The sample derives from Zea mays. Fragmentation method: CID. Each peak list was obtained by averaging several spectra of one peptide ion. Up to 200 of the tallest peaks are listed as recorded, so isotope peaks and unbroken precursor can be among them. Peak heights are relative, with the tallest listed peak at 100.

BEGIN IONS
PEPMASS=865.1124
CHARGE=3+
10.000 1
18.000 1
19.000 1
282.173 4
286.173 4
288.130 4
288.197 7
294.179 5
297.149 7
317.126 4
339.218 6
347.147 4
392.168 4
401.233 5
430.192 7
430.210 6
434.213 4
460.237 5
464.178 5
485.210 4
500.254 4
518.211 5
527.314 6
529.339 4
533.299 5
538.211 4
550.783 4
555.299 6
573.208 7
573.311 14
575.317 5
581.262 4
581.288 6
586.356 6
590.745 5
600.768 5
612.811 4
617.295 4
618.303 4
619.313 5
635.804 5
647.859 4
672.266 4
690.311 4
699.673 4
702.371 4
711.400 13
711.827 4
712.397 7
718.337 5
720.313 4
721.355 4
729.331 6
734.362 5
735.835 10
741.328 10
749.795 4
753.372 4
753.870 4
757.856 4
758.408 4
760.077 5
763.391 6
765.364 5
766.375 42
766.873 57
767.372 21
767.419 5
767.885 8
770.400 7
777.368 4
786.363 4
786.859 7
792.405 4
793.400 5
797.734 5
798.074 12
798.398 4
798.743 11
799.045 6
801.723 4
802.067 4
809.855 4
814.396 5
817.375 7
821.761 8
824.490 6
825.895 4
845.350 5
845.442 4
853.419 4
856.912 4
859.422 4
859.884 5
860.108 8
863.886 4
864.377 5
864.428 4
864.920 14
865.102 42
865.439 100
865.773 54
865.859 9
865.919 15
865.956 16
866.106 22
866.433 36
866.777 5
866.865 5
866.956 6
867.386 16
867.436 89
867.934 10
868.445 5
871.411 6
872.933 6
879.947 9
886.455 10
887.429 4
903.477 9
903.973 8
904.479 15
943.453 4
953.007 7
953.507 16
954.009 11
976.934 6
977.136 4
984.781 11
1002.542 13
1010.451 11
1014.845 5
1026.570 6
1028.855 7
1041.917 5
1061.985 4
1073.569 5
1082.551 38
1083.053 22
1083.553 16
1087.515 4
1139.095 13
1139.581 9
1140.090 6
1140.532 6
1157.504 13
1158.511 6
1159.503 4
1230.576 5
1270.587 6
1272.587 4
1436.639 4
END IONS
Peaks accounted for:
  711.400 y(6)
  824.490 y(7) +L
  953.507 y(8) +E
  647.859 y(12)++
  903.477 y(17)++
  953.007 y(18)++ +V
  1002.542 y(19)++ +V
  1082.551 y(20)++ +C(cam)
  1139.095 y(21)++ +L
  797.734 y(22)+++ +N
  317.126 b(3) +MAN
  430.210 b(4) +L
  600.768 b(11)++
  735.835 b(14)++ +VNG
  1010.451 b(19)++
  1073.569 y(20)-H2O++
  573.208 b(5)-NH3
  672.266 b(6)-NH3
  859.422 precursor-NH3+++
  865.102 precursor+++
  712.397 y(6) iso1
  798.074 y(22)+++ iso1
  798.398 y(22)+++ iso2
  798.743 y(22)+++ iso3
  865.439 precursor+++ iso1
  865.773 precursor+++ iso2
  903.973 y(17)++ iso1
  904.479 y(17)++ iso2
  1083.053 y(20)++ iso1
  1083.553 y(20)++ iso2
  1139.581 y(21)++ iso1
  1140.090 y(21)++ iso2
Putative peptide: MANLC(cam)VVSSHTVNGVAELHSNILK
P(correct): 0.99
Modifications: carbamidomethylation on C5
Chemical formula: C110H185N33O35S2
Calculated mass: 2592.3152 Da
Bonds covered: 13 of 23